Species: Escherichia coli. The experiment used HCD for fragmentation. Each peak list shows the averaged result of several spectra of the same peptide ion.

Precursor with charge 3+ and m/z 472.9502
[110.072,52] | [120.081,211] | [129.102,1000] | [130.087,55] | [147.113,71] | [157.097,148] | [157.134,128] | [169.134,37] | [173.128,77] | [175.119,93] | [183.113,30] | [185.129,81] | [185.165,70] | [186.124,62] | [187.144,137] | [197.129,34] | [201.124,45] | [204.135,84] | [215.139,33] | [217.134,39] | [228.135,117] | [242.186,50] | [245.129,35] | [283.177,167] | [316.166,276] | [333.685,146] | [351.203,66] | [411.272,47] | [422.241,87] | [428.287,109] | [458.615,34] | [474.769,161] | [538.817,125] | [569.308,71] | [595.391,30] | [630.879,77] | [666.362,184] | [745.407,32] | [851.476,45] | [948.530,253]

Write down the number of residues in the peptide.
Residue count: 13.

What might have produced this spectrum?
[+43.0058]-LAIKPGKPFAFGK
Confidence: high, 99%

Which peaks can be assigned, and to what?
y1 +K 147.11, y2 +G 204.14, y3 +F 351.20, y4 +A 422.24, y5 +F 569.31, y6 +P 666.36, y6++ 333.69, y8 +GK 851.48, y9 +P 948.53, y9++ 474.77, y10++ +K 538.82, y12++ +AI 630.88, b1 +[+43.0058]-L 157.10, b2 +A 228.14, y1-NH3 130.09, y2-H2O 186.12, a1 129.10, int AI-CO 157.13, int AI 185.13, int PF-CO 217.13, int IK 242.19, int PF 245.13, int KPG 283.18, int PFA 316.17, int KPGK 411.27, immonium F 120.08

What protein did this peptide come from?
Molybdopterin molybdenumtransferase (moeA, P12281), residues 276 to 288.

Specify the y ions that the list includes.
y1, y2, y3, y4, y5, y6, y8, y9, y10 and y12.

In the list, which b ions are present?
b1 and b2.